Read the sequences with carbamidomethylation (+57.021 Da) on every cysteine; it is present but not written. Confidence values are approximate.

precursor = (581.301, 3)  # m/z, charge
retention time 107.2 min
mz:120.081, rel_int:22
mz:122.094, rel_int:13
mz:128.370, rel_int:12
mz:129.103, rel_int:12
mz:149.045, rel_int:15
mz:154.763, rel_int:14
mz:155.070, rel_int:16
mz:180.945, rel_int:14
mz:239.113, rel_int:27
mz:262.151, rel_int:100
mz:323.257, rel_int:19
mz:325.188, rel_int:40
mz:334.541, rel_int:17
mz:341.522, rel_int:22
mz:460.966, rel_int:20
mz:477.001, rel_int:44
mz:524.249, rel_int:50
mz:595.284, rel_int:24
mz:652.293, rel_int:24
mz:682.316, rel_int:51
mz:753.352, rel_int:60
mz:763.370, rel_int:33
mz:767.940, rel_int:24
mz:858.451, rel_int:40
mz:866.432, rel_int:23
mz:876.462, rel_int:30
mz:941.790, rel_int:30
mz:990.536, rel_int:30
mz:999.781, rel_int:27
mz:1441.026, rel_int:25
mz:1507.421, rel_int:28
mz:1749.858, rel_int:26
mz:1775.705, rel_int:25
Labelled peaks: 262.151 is y2, 524.249 is y4, 595.284 is y5, 682.316 is y6, 753.352 is y7, 866.432 is y8, 763.370 is b8, 876.462 is b9, 858.451 is b9-H2O, 239.113 is TH internal, 120.081 is imm F
Peptide: [Gln->pyro-Glu]-QAGIATHTLIASAFDSR (90%)
Molecular formula: C76H120N22O25
Calculated monoisotopic mass: 1740.8795 Da
Precursor neutral mass: 1740.881 Da
Order taken from the database: Q1-T8, F14-D15, S16-R17

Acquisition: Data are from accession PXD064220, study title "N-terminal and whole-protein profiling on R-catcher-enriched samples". Experimental condition: organism: Homo sapiens; material: cell line lysate, R-catcher-enriched proteins; treatment: R-catcher pull-down (N-terminal arginylation binder); extract: whole-protein tryptic digest, high-pH RPLC fractionated; fraction: high-pH fraction 02. The peptides result from digestion with trypsin. Spectra were acquired by HCD fragmentation; the instrument was Q Exactive.